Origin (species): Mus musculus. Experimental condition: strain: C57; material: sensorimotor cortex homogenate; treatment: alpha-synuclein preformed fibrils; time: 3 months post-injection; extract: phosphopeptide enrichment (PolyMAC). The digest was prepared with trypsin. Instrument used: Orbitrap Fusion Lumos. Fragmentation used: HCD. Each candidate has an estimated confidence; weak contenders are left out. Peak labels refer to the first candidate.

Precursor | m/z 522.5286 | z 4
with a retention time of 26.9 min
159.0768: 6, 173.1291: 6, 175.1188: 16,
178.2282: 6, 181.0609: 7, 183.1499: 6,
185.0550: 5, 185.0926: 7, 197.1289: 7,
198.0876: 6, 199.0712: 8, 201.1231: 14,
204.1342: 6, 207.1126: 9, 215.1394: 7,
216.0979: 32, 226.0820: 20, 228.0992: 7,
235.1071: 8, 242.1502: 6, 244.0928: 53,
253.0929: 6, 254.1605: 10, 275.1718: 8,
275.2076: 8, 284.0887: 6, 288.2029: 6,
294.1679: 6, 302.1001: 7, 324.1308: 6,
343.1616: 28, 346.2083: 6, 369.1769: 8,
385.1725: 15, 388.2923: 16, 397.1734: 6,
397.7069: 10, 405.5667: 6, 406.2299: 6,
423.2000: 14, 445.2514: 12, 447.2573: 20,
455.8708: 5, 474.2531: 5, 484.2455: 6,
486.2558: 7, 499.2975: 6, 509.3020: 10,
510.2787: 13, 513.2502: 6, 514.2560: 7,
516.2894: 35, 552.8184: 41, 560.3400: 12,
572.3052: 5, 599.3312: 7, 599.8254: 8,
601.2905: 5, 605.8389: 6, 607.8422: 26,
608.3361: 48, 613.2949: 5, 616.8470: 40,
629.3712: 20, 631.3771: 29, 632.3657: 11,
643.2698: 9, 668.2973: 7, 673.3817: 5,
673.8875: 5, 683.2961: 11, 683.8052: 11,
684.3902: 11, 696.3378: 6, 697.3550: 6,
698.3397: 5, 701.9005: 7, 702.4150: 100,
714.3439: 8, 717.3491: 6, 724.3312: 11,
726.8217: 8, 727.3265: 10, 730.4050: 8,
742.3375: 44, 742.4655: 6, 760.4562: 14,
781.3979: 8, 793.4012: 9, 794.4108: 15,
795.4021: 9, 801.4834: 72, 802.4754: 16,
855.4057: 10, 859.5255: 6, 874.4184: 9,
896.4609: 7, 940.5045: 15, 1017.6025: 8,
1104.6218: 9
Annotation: y2 +KK 275.2076 | y3 +L 388.2923 | y5 +ED 632.3657 | y6 +K 760.4562 | y6^3 254.1605 | y7 +V 859.5255 | y9 +SA 1017.6025 | y9^2 509.3020 | y10 +S 1104.6218 | y10^2 552.8184 | y11^2 +Q 616.8470 | y12^2 +L 673.3817 | y13^2 +G 701.9005 | y14^2 +G 730.4050 | b2 +VP 197.1289 | b5 +SAE 484.2455 | b9 742.3375 | y11-18^2 607.8422 | y11-17^2 608.3361 | b9-18 724.3312 | a9 714.3439 | internal PSAE 385.1725 | internal KEDL 486.2558 | y12^2+i 673.8875
Candidate: VPSAESGGGLQSSAVKEDLKK
Estimated probability: 99%
PTMs: none; Mass error: -2.5 ppm; Intensity explained: 28%; Backbone bonds with an ion: 13 of 20; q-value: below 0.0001; Protein's organism: Mus musculus
Likely also present: NEVAALTAAGK (2+, m/z 522.79): y2 204.1342 | b2 244.0928 | y3 275.1718 | b3 343.1616 | y4 346.2083 | y5 447.2573 | y6 560.3400 | y7 631.3771 | y8 702.4150 | y9 801.4834